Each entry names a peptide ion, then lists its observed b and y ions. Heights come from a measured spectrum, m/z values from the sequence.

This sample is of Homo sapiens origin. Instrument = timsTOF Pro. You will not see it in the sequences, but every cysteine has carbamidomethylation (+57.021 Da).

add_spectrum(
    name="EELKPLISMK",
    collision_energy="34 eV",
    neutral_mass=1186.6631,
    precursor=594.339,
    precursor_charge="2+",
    Mz=np.array([365.185, 478.269, 591.353, 597.324, 688.406, 710.408, 816.501, 823.492, 910.524, 929.585]),
    ab=np.array([1000, 1000, 648, 989, 868, 494, 275, 791, 791, 143]),
    assignment=["y3", "y4", "y5", "b5", "y6", "b6", "y7", "b7", "b8", "y8"]
)

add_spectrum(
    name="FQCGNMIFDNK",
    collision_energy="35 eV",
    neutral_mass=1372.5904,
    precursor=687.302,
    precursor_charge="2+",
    Mz=np.array([376.183, 436.165, 523.251, 607.229, 636.335, 738.270, 851.354, 938.440, 1098.471]),
    ab=np.array([994, 385, 1000, 354, 335, 230, 466, 516, 373]),
    assignment=["y3", "b3", "y4", "b5", "y5", "b6", "b7", "y8", "y9"]
)

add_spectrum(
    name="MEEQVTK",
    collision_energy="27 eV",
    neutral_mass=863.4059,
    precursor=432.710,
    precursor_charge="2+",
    Mz=np.array([261.090, 347.229, 475.287, 604.330, 733.373]),
    ab=np.array([853, 1000, 780, 853, 936]),
    assignment=["b2", "y3", "y4", "y5", "y6"]
)